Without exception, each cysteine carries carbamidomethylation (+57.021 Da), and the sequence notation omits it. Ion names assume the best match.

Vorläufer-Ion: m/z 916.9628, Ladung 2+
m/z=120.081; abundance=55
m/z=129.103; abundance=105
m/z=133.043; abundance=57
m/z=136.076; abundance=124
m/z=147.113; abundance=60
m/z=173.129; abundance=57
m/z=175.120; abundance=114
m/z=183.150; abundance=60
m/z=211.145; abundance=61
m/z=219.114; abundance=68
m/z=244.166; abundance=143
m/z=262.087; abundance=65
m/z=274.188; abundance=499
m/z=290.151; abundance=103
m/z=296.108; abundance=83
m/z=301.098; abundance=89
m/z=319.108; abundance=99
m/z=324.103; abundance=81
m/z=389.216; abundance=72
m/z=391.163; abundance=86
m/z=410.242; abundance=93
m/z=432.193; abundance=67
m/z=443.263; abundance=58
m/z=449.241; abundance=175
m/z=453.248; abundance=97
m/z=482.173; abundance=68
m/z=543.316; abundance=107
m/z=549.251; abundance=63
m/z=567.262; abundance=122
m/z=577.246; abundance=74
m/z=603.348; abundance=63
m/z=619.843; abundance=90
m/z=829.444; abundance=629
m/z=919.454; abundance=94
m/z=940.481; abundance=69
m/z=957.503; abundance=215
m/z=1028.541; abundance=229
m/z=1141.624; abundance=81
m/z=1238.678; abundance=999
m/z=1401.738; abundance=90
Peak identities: [(175.120, "y1"), (274.188, "y2"), (389.216, "y3"), (603.348, "y5"), (829.444, "y7"), (957.503, "y8"), (1028.541, "y9"), (1141.624, "y10"), (1238.678, "y11"), (619.843, "y11^2+"), (1401.738, "y12"), (432.193, "b4"), (940.481, "y8-NH3"), (577.246, "b5-H2O"), (244.166, "a3"), (183.150, "int(PL-CO)"), (211.145, "int(PL)"), (262.087, "int(TC)"), (296.108, "int(CY-CO)"), (301.098, "int(GTC-H2O)"), (319.108, "int(GTC)"), (324.103, "int(CY)"), (410.242, "int(PLAQ)"), (482.173, "int(GTCY)"), (133.043, "imm. C(cam)"), (136.076, "imm. Y")]
Proposed sequence: IGTCYPLAQPETIDVR, 99%
Mods: only the fixed ones | Elemental formula: C80H129N21O26S | Precursor error: -1.5 ppm | Share of listed intensity explained: 78% | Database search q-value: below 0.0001 | Precursor neutral mass: 1831.911 Da

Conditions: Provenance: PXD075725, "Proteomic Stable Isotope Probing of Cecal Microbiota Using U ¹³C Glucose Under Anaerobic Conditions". Experimental condition: organism: mouse cecal microbiota; treatment: 100% U-13C glucose labelling; medium: deoxygenated M9 medium with 0.3 g/L sodium thioglycolate; setting: anaerobic incubation. The enzyme used for digestion was trypsin. Spectra were recorded on Orbitrap Fusion Lumos using HCD fragmentation.